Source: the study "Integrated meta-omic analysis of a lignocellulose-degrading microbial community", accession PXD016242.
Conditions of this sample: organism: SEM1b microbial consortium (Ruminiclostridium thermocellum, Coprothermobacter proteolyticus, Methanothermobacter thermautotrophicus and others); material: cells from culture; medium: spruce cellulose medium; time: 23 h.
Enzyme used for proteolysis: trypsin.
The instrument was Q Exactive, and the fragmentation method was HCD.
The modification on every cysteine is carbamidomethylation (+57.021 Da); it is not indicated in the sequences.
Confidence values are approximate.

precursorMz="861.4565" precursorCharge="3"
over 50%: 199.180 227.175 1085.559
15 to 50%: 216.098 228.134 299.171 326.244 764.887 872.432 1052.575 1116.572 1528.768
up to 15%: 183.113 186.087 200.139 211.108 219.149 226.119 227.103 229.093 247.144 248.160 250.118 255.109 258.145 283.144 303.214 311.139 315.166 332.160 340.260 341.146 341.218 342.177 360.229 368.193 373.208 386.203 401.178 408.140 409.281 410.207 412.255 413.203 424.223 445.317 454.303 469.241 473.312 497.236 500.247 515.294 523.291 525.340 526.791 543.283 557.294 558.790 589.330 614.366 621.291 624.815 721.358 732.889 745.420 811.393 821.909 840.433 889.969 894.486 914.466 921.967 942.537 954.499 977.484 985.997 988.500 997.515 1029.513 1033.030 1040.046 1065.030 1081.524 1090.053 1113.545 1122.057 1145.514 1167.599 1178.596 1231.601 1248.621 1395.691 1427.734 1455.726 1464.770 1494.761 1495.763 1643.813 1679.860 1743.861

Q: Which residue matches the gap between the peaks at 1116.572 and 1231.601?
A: gap=115.029; residue=aspartate (D); residue mass=115.027

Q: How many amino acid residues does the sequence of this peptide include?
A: 23 residues in total.

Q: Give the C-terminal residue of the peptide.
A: The residue is lysine (K).

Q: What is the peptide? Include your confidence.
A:
1. ILLNASQVTNPSIDPLREPM(+15.99)ETK (prob. 99%)

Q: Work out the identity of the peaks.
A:
- b2, 227.175
- a2, 199.180
- LN internal, 228.134
- y9, 1116.572
- y9-64, 1052.575
- y13^2, 764.887
- LNA internal, 299.171
- y15^2, 872.432
- y13, 1528.768
- SQ internal, 216.098
- y18^2, 1029.513
- y16^2, 921.967
- y13-64, 1464.770
- y20^2, 1122.057
- LLNA internal, 412.255
- y2, 248.160
- PSID internal, 413.203
- LLN internal, 341.218
- NA internal, 186.087
- y21^2, 1178.596
- SQV internal, 315.166
- y9^2, 558.790
- y5, 621.291
- y19^2, 1065.030
- LN-28 internal, 200.139
- y10, 1231.601
- y13-64^2, 732.889
- b3, 340.260
- y18-64^2, 997.515
- y17-17^2, 977.484
- y15-64^2, 840.433
- y14^2, 821.909
- y17^2, 985.997
- y20-64^2, 1090.053
- b5, 525.340
- y15, 1743.861
- LNAS internal, 386.203
- y19-64^2, 1033.030
- y5-64, 557.294
- y20-17^2, 1113.545
- y16-64^2, 889.969
- b4, 454.303
- y10-64, 1167.599
- NASQ internal, 401.178
- y9-64^2, 526.791
- EP internal, 227.103
- y15-64, 1679.860

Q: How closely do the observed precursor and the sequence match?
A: The error is +2.1 ppm relative to the theoretical m/z of 861.4547.

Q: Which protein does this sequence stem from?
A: glutamate synthase (NADPH) (Cthe_0198, A3DBW0, Acetivibrio thermocellus), residues 115 to 137.

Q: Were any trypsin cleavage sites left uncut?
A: Total missed: 1 (after R17).

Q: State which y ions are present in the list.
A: y2, y5, y9, y10, y13, y14, y15, y16, y17, y18, y19, y20 and y21.